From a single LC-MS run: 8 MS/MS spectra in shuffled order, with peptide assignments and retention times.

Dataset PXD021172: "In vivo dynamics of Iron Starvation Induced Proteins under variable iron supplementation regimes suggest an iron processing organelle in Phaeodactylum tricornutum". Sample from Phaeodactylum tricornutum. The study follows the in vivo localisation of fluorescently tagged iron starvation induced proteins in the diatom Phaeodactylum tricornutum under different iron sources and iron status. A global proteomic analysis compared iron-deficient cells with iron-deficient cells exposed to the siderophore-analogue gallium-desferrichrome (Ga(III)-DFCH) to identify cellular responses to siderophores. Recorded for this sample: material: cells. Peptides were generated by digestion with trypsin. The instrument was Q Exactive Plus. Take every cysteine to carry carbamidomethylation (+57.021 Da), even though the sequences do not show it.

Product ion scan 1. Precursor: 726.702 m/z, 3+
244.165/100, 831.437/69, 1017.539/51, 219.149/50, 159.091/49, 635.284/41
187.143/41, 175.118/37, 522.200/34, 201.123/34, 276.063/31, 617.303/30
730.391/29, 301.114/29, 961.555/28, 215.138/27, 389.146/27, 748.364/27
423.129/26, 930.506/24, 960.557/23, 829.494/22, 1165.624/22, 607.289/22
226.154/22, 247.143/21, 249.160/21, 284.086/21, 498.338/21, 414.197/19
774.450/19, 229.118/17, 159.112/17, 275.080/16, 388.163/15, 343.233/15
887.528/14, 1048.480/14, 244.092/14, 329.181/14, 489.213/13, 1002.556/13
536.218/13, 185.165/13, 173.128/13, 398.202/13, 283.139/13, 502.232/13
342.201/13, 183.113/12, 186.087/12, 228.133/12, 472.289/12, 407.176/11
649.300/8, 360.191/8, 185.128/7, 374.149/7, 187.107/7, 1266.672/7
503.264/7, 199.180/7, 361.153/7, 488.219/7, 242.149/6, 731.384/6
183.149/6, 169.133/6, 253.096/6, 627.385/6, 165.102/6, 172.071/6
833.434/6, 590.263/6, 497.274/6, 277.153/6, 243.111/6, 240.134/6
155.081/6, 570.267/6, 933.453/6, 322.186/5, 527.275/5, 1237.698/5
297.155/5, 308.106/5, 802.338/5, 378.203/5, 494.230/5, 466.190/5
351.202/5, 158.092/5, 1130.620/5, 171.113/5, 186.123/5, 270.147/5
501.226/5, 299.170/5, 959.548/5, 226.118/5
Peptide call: VFCDILGQDLSVTLNCVPK (confidence 0.99)
Peak labels: 244.165 = y2, 831.437 = y7, 1017.539 = y9, 219.149 = a2, 635.284 = b5, 522.200 = b4, 617.303 = y5, 730.391 = y6, 301.114 = int. GQD, 389.146 = int. CDI, 748.364 = b6, 930.506 = y8, 607.289 = a5, 226.154 = y2-H2O, 247.143 = b2, 414.197 = int. LGQD, 388.163 = int. LNC, 343.233 = y3, 1048.480 = b9, 329.181 = int. TLN, 489.213 = int. TLNC, 536.218 = int. FCDI, 502.232 = int. CDIL, 342.201 = int. DIL, 407.176 = b3, 374.149 = int. NCV, 503.264 = y4, 933.453 = b8, 1130.620 = y10, 299.170 = int. LGQ
Recorded at 75.9 min

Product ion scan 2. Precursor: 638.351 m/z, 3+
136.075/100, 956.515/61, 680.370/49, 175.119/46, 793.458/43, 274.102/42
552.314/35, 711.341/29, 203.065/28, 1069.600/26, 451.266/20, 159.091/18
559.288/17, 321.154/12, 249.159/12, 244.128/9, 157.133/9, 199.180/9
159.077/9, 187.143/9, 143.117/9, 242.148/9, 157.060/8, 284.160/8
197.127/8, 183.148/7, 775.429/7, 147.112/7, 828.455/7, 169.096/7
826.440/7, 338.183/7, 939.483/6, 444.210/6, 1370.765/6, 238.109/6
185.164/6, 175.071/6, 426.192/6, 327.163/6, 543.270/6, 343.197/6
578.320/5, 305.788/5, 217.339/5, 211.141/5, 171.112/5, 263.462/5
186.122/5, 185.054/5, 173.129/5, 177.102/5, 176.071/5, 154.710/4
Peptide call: SDALGVSTLLYLQTLYR (confidence 0.99)
Peak labels: 136.075 = immonium Y, 956.515 = y7, 680.370 = y5, 175.119 = y1, 793.458 = y6, 274.102 = b3, 552.314 = y4, 203.065 = b2, 1069.600 = y8, 451.266 = y3, 321.154 = y2-NH3, 244.128 = int. GVS, 143.117 = int. LG-CO, 242.148 = int. LQ, 826.440 = b9-H2O, 338.183 = y2, 939.483 = y7-NH3, 444.210 = b5, 1370.765 = y11, 175.071 = a2, 426.192 = b5-H2O, 543.270 = b6, 343.197 = int. LQT, 171.112 = int. LG, 185.054 = b2-H2O
Recorded at 84.0 min

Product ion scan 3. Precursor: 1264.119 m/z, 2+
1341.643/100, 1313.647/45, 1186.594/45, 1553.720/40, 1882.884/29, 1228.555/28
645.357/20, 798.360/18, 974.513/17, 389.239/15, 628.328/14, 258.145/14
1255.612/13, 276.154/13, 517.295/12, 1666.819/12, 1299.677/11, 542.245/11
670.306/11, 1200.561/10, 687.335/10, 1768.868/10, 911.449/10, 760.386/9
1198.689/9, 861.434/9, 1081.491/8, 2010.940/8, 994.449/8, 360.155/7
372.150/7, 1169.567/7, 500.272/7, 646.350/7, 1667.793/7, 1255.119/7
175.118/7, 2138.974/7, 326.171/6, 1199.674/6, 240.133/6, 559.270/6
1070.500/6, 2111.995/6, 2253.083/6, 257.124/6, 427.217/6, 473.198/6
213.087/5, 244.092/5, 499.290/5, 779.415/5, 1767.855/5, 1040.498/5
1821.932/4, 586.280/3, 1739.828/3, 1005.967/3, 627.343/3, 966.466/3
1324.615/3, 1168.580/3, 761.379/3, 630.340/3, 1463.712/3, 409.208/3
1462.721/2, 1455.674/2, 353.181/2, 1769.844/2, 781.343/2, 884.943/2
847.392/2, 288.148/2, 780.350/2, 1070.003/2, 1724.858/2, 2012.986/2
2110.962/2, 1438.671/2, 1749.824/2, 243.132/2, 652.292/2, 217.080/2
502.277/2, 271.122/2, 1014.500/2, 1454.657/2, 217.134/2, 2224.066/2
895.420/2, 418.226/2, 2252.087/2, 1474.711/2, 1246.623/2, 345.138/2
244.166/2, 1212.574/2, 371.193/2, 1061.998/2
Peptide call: MRLTQGCFSFLPDLTDQQIEK (confidence 0.99)
Peak labels: 1341.643 = b11, 1313.647 = a11, 1186.594 = y10, 1553.720 = b13, 1882.884 = b16, 1228.555 = b10, 645.357 = y5, 974.513 = y8, 389.239 = y3, 628.328 = y5-NH3, 258.145 = y2-H2O, 1255.612 = precursor-NH3++, 276.154 = y2, 517.295 = y4, 1666.819 = b14, 1299.677 = y11, 542.245 = int. PDLTD, 670.306 = int. PDLTDQ, 1200.561 = a10, 1768.868 = b15 iso1, 760.386 = y6, 861.434 = y7, 1081.491 = b9, 2010.940 = b17, 994.449 = b8, 372.150 = int. DQQ, 1169.567 = y10-NH3, 500.272 = y4-NH3, 1255.119 = precursor-H2O++, 2138.974 = b18, 326.171 = int. LPD, 257.124 = int. QQ, 427.217 = int. PDLT, 473.198 = int. TDQQ, 213.087 = int. PD, 244.092 = int. DQ, 499.290 = y4-H2O, 1767.855 = b15, 1005.967 = b17++, 627.343 = y5-H2O, 966.466 = a8, 1324.615 = b11-NH3, 1168.580 = y10-H2O, 630.340 = b5, 353.181 = int. QIE-H2O, 847.392 = b7, 288.148 = b2, 1070.003 = b18++, 1749.824 = b15-H2O, 243.132 = int. IE, 217.080 = int. TD, 502.277 = b4, 271.122 = b2-NH3, 2252.087 = b19, 345.138 = int. TDQ, 371.193 = int. QIE
Recorded at 65.7 min

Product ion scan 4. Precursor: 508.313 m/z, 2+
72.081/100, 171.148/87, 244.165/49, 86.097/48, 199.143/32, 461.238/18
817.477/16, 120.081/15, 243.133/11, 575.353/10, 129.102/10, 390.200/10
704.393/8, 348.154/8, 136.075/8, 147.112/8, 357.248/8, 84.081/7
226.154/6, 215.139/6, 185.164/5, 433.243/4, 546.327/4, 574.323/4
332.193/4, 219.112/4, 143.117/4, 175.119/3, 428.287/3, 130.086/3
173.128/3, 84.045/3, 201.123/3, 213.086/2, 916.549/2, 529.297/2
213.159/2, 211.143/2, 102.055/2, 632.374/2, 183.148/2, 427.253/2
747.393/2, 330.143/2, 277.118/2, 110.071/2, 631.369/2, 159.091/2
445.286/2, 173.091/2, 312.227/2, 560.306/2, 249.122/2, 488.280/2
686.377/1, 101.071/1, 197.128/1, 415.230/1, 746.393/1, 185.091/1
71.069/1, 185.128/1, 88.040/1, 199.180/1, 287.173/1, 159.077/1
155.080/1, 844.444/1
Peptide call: VVLEFALPK (confidence 0.99)
Peak labels: 72.081 = immonium V, 171.148 = a2, 244.165 = y2, 86.097 = immonium L/I, 199.143 = b2, 461.238 = int. LEFA, 817.477 = y7, 120.081 = immonium F, 243.133 = int. LE, 575.353 = y5, 129.102 = y1-H2O, 390.200 = int. LEF, 704.393 = y6, 348.154 = int. EFA, 147.112 = y1, 357.248 = y3, 84.081 = immonium K-NH3, 226.154 = y2-H2O, 215.139 = int. LE-CO, 185.164 = int. VL-CO, 219.112 = int. FA, 428.287 = y4, 130.086 = y1-NH3, 84.045 = immonium E-H2O, 916.549 = y8, 213.159 = int. VL, 211.143 = int. LP, 102.055 = immonium E, 183.148 = int. LP-CO, 330.143 = int. EFA-H2O, 277.118 = int. EF, 312.227 = b3, 249.122 = int. EF-CO, 185.128 = int. AL
Recorded at 57.7 min

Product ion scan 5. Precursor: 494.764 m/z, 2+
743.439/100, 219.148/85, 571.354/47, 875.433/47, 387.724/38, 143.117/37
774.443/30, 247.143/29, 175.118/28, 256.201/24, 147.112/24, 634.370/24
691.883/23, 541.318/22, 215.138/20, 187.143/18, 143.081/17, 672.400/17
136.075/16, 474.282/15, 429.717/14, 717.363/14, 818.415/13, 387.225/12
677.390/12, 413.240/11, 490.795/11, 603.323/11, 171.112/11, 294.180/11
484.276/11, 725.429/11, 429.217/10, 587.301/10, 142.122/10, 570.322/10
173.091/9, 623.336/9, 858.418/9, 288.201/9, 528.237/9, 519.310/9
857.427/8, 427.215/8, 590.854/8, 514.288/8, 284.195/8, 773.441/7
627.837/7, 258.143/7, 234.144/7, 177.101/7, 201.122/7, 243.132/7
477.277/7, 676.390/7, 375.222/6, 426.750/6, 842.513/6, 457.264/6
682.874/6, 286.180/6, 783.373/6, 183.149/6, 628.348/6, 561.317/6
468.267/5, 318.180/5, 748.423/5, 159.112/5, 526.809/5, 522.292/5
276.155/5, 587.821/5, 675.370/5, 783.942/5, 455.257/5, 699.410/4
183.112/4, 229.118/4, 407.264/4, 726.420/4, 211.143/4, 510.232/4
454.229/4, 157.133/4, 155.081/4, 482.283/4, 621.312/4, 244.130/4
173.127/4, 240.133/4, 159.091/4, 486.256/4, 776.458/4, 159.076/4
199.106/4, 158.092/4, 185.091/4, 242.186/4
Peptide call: IGTNEWLR (confidence 0.99)
Peak labels: 875.433 = y7, 143.117 = a2, 175.118 = y1, 474.282 = y3, 717.363 = y5, 818.415 = y6, 603.323 = y4, 171.112 = b2, 429.217 = y7-H2O++, 288.201 = y2, 857.427 = y7-H2O, 159.091 = immonium W, 486.256 = precursor-NH3++, 158.092 = y1-NH3
Recorded at 38.5 min

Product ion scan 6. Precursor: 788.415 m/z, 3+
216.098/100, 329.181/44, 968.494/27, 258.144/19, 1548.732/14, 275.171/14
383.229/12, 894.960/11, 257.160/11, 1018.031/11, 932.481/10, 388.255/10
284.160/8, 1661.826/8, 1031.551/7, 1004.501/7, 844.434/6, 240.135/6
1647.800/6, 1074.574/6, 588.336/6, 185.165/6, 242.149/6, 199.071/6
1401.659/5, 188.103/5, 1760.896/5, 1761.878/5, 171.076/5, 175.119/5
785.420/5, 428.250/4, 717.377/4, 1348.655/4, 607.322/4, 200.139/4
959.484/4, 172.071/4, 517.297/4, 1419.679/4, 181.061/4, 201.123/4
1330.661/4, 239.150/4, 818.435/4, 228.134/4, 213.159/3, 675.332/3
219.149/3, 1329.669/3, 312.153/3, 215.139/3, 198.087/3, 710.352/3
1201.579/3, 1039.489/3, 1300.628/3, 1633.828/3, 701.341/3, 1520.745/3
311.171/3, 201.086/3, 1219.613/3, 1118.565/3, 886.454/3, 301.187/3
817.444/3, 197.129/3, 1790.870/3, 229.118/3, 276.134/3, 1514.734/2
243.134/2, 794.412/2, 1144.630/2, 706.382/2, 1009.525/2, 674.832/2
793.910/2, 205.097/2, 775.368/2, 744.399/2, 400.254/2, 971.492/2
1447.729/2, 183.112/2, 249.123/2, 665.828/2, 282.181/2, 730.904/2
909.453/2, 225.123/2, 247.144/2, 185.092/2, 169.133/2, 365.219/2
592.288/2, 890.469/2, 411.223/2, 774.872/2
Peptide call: TNLVFTTTRPLDWTEAEIQK (confidence 0.99)
Peak labels: 216.098 = b2, 329.181 = b3, 968.494 = y16++, 258.144 = y2-NH3, 275.171 = y2, 894.960 = y15++, 257.160 = y2-H2O, 1018.031 = y17++, 388.255 = y3, 1004.501 = y8, 844.434 = y14++, 1074.574 = y18++, 588.336 = y5, 185.165 = int. LV-CO, 242.149 = int. IQ, 199.071 = b2-NH3, 188.103 = a2, 428.250 = b4, 717.377 = y6, 200.139 = int. NL-CO, 959.484 = y16-H2O++, 517.297 = y4, 201.123 = int. LD-CO, 1330.661 = y11 iso1, 228.134 = int. NL, 213.159 = int. LV, 219.149 = int. VF-CO, 1329.669 = y11, 312.153 = b3-NH3, 215.139 = int. EI-CO, 198.087 = b2-H2O, 311.171 = b3-H2O, 201.086 = int. EA, 301.187 = a3, 229.118 = int. LD, 243.134 = int. EI, 794.412 = y13++ iso1, 793.910 = y13++, 400.254 = a4, 249.123 = int. FT, 225.123 = int. EI-H2O, 247.144 = int. VF, 411.223 = b4-NH3
Recorded at 60.6 min

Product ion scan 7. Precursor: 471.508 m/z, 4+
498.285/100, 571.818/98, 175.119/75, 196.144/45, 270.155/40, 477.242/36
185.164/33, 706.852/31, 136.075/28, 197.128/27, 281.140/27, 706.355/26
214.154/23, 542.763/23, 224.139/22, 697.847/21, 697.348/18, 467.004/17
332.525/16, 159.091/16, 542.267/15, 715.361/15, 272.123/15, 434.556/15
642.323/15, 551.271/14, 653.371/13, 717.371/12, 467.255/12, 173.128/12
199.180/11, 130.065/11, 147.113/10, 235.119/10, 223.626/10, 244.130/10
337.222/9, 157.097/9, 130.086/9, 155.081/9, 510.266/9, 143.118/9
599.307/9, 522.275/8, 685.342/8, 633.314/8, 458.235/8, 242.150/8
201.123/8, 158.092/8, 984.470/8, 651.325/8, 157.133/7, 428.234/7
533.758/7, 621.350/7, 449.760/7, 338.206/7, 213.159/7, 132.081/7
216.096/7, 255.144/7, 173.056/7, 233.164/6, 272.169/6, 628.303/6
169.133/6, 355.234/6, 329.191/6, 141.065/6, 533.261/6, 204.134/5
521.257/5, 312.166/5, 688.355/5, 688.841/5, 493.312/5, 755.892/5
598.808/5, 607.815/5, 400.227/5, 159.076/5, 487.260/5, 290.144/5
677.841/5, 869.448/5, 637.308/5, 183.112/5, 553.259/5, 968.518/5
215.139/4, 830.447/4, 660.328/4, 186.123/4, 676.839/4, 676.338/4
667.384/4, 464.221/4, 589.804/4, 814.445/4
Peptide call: QLLVGASIGTRPEDRDR (confidence 0.99)
Peak labels: 175.119 = y1, 477.242 = y13+++, 706.852 = y13-NH3++, 281.140 = y4++, 706.355 = y13-H2O++, 214.154 = a2, 542.763 = y9-NH3++, 224.139 = b2-H2O, 467.004 = precursor-H2O++++, 542.267 = y9-H2O++, 715.361 = y13++, 434.556 = y11+++, 642.323 = y11-H2O++, 551.271 = y9++, 467.255 = precursor-NH3++++, 223.626 = y3++, 337.222 = b3-H2O, 510.266 = y14+++, 599.307 = y10-NH3++, 458.235 = y12+++, 242.150 = b2, 158.092 = y1-NH3, 651.325 = y11++, 428.234 = y3-H2O, 338.206 = b3-NH3, 216.096 = int. GAS, 355.234 = b3, 493.312 = b5-H2O, 755.892 = y14-H2O++, 598.808 = y10-H2O++, 607.815 = y10++, 290.144 = y2, 677.841 = y12-H2O++
Recorded at 29.0 min

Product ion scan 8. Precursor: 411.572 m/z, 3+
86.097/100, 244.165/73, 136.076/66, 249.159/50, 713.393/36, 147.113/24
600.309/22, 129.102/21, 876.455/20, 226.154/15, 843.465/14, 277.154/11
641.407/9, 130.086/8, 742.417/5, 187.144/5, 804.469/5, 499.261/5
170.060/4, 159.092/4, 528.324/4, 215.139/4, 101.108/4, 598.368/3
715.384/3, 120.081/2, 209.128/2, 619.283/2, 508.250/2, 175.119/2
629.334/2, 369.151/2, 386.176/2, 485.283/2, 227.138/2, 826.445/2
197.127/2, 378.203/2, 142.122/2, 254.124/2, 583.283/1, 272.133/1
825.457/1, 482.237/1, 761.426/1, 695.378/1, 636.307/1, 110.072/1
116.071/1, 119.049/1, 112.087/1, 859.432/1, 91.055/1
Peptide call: IYITLNRDPK (confidence 0.99)
Peak labels: 86.097 = immonium L/I, 244.165 = y2, 136.076 = immonium Y, 249.159 = a2, 147.113 = y1, 129.102 = y1-H2O, 226.154 = y2-H2O, 843.465 = y7, 277.154 = b2, 130.086 = y1-NH3, 742.417 = y6, 187.144 = int. IT-CO, 499.261 = int. LNRD, 215.139 = int. IT, 101.108 = immonium K, 629.334 = y5, 386.176 = int. NRD, 485.283 = int. TLNR, 227.138 = y2-NH3, 826.445 = y7-NH3, 197.127 = int. IT-H2O, 378.203 = int. YIT, 272.133 = int. RD, 825.457 = y7-H2O, 112.087 = immonium R-NH3
Recorded at 28.8 min